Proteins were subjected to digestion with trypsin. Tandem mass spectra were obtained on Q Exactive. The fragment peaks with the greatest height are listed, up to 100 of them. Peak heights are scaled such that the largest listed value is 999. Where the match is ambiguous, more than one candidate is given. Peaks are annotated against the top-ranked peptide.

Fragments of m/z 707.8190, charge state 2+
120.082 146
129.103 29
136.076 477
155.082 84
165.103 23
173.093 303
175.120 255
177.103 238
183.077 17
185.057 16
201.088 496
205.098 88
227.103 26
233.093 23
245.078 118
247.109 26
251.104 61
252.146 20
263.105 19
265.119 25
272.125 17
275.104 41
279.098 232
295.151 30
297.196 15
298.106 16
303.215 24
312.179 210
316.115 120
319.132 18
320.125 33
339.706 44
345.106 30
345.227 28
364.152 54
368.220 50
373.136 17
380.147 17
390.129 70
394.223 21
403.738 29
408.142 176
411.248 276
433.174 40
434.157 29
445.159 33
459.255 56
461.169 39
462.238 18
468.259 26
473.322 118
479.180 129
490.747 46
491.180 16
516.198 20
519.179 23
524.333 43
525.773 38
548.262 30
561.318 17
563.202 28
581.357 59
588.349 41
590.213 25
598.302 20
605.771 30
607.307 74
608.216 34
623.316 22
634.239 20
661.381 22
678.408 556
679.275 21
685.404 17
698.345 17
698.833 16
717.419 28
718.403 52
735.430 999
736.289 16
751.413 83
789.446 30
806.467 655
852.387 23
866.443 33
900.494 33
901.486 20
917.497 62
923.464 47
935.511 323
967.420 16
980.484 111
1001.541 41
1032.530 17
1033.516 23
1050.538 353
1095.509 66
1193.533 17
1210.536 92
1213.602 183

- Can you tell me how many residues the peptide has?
  The peptide has 13 residues.

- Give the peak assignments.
  303.215 [y2] | 473.322 [y4] | 588.349 [y5] | 751.413 [y6] | 866.443 [y7] | 923.464 [y8] | 462.238 [y8²⁺] | 980.484 [y9] | 490.747 [y9²⁺] | 1095.509 [y10] | 548.262 [y10²⁺] | 1210.536 [y11] | 605.771 [y11²⁺] | 205.098 [b2] | 320.125 [b3] | 129.103 [y1-H2O] | 177.103 [a2] | 120.082 [F immonium] | 136.076 [Y immonium]

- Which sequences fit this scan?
  GFDDGGDYDGIRK
Probability: 0.99
Competing matches: none